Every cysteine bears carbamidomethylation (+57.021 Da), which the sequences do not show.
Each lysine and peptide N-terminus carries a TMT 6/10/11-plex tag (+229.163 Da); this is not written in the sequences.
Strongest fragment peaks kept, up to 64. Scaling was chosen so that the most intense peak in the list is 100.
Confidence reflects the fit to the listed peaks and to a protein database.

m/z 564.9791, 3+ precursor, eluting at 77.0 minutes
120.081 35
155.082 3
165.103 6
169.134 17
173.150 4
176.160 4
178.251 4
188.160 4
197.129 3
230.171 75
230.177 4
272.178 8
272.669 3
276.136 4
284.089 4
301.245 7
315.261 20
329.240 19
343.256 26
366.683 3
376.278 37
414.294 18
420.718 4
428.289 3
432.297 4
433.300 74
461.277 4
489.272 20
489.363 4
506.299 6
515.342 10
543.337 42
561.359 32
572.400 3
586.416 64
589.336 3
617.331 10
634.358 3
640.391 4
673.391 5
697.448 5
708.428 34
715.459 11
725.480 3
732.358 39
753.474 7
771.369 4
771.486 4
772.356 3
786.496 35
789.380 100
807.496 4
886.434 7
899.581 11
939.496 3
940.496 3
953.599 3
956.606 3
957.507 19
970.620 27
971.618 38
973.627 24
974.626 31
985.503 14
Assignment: VCQDGPVFQGK
Confidence: high
Calculated monoisotopic mass: 1691.9071 Da; Precursor error: +5.0 ppm; Share of listed intensity explained: 55%; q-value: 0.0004; Protein match: Oxidoreductase FAD/NAD(P)-binding domain protein (Dhaf_4015, B8FT09); Protein positions: 255-265; Species: Desulfitobacterium hafniense; Neutral mass: 1691.915 Da; Order not fixed by the main ion series: none
Assignments:
| m/z | ion |
|---|---|
| 789.380 | b5 |
| 230.171 | whole tag |
| 433.300 | y2 |
| 732.358 | b4 |
| 376.278 | y1 |
| 120.081 | Imm-F |
| 708.428 | y4 |
| 561.359 | y3 |
| 489.272 | b2 |
| 957.507 | a7 |
| 329.240 | b1 |
| 169.134 | PV-CO internal |
| 985.503 | b7 |
| 617.331 | b3 |
| 886.434 | b6 |
| 301.245 | a1 |
| 276.136 | FQ internal |
| 807.496 | y5 |
| 461.277 | a2 |
| 771.369 | b5-H2O |
| 589.336 | a3 |
| 272.669 | y3-NH3(2+) |
| 772.356 | b5-NH3 |
| 197.129 | PV internal |
| 155.082 | GP internal |

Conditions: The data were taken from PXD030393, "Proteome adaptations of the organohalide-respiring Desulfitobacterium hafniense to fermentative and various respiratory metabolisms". Taxon: Desulfitobacterium hafniense DCB-2. The sample: strain: DCB-2; material: cells; extract: OFF-Gel peptide fraction; fraction: 06. Digestion was done with trypsin. Data were collected with HCD fragmentation on Orbitrap Fusion Lumos.